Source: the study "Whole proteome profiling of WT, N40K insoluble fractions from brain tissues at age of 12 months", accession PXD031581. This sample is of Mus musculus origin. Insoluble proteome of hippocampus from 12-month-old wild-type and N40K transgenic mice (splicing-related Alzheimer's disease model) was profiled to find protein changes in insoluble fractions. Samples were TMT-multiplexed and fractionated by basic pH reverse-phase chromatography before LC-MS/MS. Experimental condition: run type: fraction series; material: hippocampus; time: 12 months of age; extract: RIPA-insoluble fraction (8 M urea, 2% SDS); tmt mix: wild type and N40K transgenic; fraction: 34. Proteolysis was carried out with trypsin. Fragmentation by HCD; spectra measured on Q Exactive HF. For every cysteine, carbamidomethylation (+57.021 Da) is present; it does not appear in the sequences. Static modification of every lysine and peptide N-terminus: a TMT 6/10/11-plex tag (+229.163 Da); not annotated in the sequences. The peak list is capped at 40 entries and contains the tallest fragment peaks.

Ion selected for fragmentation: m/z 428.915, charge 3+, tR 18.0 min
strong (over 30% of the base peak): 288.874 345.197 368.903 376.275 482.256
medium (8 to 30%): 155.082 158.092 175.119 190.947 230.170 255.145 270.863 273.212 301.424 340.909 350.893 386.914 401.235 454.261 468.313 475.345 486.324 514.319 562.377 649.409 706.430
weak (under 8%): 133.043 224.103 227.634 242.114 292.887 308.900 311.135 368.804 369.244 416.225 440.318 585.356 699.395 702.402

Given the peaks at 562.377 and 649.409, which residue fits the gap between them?
With a residue mass of 87.032, serine (S) matches the gap of 87.032.

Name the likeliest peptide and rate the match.
DHPGSSVK
Chance of being right: 99%
Other contenders: none

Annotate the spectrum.
int PGS-H2O 224.103, cleaved tag 230.170, int PGS 242.114, b1 345.197, y1 376.275, a2 454.261, y2 475.345, b2 482.256, y3 562.377, y4 649.409, y5 706.430

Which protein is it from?
Sodium channel protein type 2 subunit alpha (Scn2a, B1AWN6), residues 1737 to 1744.